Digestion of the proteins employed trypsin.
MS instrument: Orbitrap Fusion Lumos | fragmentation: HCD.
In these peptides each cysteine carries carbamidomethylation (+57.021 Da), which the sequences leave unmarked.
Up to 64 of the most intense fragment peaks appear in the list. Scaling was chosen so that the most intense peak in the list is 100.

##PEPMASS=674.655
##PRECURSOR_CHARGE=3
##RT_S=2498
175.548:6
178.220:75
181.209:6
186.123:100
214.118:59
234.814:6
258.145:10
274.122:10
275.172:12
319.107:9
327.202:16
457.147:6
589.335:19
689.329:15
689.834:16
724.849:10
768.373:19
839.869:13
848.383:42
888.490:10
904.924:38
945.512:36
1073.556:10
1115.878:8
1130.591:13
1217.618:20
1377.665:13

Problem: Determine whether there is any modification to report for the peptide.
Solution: Yes - a diglycine remnant of ubiquitin on K13.

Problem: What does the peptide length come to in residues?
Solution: Residues: 19.

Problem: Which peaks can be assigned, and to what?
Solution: y2 = 275.172, y6 = 589.335, y8 = 888.490, y9 = 945.512, y11 = 1130.591, y12 = 1217.618, y13 = 1377.665, y13^2+ = 689.329, y14^2+ = 724.849, y15^2+ = 768.373, y16^2+ = 848.383, y17^2+ = 904.924, b2 = 214.118, b3 = 327.202, y2-NH3 = 258.145, y16-NH3^2+ = 839.869, a2 = 186.123, LC internal = 274.122, CSA internal = 319.107, y13^2+ isotope = 689.834

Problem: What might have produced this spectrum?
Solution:
* NVLCSACSGQGGK[GG]SGAVQK - secure